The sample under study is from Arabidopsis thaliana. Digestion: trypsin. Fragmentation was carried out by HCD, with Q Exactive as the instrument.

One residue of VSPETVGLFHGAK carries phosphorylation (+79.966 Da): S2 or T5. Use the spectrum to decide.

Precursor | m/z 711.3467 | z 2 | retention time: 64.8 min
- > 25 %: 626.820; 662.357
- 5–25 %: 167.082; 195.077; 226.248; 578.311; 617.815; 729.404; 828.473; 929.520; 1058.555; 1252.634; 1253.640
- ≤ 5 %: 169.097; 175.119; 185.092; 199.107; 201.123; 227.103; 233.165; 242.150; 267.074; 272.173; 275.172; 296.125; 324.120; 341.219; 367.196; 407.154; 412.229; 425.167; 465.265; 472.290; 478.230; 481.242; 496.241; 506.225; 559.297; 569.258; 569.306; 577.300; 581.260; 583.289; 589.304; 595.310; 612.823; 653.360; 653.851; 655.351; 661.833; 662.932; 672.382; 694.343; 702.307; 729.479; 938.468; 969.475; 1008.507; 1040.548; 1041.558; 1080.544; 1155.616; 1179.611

The site that agrees with y11^2 at 578.311, y9 at 929.520 and y10 at 1058.555 is S2 and not T5. Assigned site S2: VS[Phospho]PETVGLFHGAK.

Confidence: secure
Marked peaks:
275.172,y3
412.229,y4
559.297,y5
672.382,y6
729.404,y7
828.473,y8
929.520,y9
465.265,y9^2
1058.555,y10
1155.616,y11
578.311,y11^2
267.074,b2
201.123,y2-NH3
655.351,y6-NH3
1040.548,y10-H2O
569.306,y11-H2O^2
612.823,y12-H3PO4^2
169.097,b2-H3PO4
496.241,b5-H3PO4
595.310,b6-H3PO4
589.304,b12-H3PO4^2
662.357,precursor-H3PO4^2
199.107,internal-PE-CO
227.103,internal-PE
1041.558,y10-H2O isotope